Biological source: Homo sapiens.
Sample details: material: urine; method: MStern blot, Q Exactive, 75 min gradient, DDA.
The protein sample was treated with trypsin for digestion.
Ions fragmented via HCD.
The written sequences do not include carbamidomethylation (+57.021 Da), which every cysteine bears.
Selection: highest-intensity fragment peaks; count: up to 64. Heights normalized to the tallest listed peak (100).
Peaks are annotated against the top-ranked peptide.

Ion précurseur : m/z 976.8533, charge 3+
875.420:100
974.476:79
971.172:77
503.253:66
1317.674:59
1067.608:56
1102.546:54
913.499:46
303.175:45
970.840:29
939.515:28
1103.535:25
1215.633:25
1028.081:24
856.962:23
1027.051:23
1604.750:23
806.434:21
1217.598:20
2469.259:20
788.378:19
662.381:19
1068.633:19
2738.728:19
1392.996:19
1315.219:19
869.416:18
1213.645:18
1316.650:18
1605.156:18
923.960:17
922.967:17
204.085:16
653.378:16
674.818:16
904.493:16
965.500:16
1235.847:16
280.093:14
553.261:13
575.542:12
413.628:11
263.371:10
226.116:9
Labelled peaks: 303.175 y2+ +QR, 503.253 y4+ +AE, 788.378 y7+ +VAD, 875.420 y8+ +S, 974.476 y9+ +V, 1102.546 y10+ +Q, 1215.633 y11+ +L, 1316.650 y12+ +T, 1604.750 y14+ +CQ, 939.515 b8+, 1067.608 b9+ +K, 662.381 b11++ +KQ, 806.434 b13++ +CQ, 856.962 b14++ +T, 913.499 b15++ +L, 1027.051 b17++ +QV, 653.378 b11-H2O++, 904.493 b15-H2O++, 970.840 precursor-NH3+++, 971.172 precursor-NH3+++ isotope
First choice: LRAEIENIKKQCQTLQVSVADAEQR selected as M+1 (90%)
Molecular formula: C122H211N39O42S
Calculated monoisotopic mass: 2926.5295 Da
Measured neutral mass: 2927.538 Da (M+1 peak)
Stretches of unproven order: L1-I8, K10-Q11, C12-Q13, V19-D21, A22-E23, Q24-R25